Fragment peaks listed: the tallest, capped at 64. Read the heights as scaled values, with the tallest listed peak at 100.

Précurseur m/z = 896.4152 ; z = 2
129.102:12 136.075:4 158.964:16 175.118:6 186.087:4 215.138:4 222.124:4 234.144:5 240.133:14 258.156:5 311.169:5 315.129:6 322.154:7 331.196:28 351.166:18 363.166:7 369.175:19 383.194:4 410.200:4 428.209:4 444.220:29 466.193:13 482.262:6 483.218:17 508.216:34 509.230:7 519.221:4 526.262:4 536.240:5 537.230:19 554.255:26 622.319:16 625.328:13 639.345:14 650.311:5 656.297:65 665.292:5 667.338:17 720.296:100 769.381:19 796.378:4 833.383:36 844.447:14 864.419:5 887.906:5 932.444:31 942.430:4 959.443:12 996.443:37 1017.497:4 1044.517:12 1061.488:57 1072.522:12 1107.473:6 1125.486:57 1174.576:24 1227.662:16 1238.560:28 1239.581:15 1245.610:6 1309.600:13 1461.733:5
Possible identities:
1. [Gln->pyro-Glu]-QKENAIEYLPDGEM[Oxidation]R | high
Modified residues: cyclisation to pyroglutamate on the N-terminus and oxidation on M14 | Elemental formula: C76H118N20O28S | Calculated mass: 1790.8145 Da | Error: +0.7 ppm | Intensity explained: 79% | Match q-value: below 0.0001 | Source protein: Large subunit GTPase 1 (LSG1, P53145) | Observed mass: 1790.816 Da | Residues whose order the peaks leave open: Q1-K2, P10-D11, G12-E13
Matched peaks: 136.075 = imm(Y), 175.118 = y1, 186.087 = internal NA, 222.124 = b2-18, 240.133 = b2, 258.156 = y2-64, 315.129 = internal ENA, 322.154 = y2, 351.166 = b3-18, 369.175 = b3, 383.194 = internal LPDG, 428.209 = internal ENAI, 444.220 = y4-64, 466.193 = b4-17, 483.218 = b4, 508.216 = y4, 526.262 = a5, 536.240 = b5-18, 537.230 = b5-17, 554.255 = b5, 639.345 = a6, 650.311 = b6-17, 656.297 = y6-64, 667.338 = b6, 720.296 = y6, 769.381 = y7-64, 796.378 = b7, 833.383 = y7, 887.906 = p-17^2+, 932.444 = y8-64, 959.443 = b8, 996.443 = y8, 1061.488 = y9-64, 1072.522 = b9, 1107.473 = y9-18, 1125.486 = y9, 1174.576 = y10-64, 1238.560 = y10, 1245.610 = y11-64, 1309.600 = y11

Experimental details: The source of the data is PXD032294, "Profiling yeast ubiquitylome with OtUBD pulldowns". The sample analysed here came from Saccharomyces cerevisiae. Enzyme used for proteolysis: trypsin. Run on Q Exactive.